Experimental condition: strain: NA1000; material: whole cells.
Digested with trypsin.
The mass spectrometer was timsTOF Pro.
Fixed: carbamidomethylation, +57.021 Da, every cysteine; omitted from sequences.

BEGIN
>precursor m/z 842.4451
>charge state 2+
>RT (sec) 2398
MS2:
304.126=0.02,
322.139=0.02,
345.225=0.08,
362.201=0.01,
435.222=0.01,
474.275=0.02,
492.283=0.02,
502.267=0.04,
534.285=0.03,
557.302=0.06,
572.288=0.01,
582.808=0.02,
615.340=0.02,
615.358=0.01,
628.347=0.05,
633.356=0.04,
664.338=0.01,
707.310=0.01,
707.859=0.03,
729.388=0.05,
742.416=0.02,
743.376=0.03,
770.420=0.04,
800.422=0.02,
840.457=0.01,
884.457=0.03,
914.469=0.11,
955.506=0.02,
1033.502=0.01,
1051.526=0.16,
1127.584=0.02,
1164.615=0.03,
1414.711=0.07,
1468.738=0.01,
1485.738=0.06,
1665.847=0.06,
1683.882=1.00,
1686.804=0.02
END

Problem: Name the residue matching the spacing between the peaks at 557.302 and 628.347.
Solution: Taking the difference yields 71.045, in agreement with alanine (A), residue mass 71.037.

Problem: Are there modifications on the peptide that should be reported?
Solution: No reportable modification.

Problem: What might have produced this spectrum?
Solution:
1. VVASYIHNATAPDLGR (confidence 0.99)

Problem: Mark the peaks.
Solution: prec at 1683.882, y10 at 1051.526, y9 at 914.469, y3 at 345.225, y13 at 1414.711, y5 at 557.302, y14 at 1485.738, y7 at 729.388, y6 at 628.347, b6 at 633.356, b7 at 770.420, b5-H2O at 502.267, y11 at 1164.615, b8 at 884.457, y14²⁺ at 743.376, y13²⁺ at 707.859, internal-ASY at 322.139, y8 at 800.422, b9 at 955.506, b11 at 1127.584, y11²⁺ at 582.808, y14-NH3 at 1468.738, internal-ASYI at 435.222, b6-H2O at 615.358, y12²⁺ at 664.338, y10-H2O at 1033.502

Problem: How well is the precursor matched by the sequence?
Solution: The calculated m/z comes out at 842.4443, for an error of +1.0 ppm.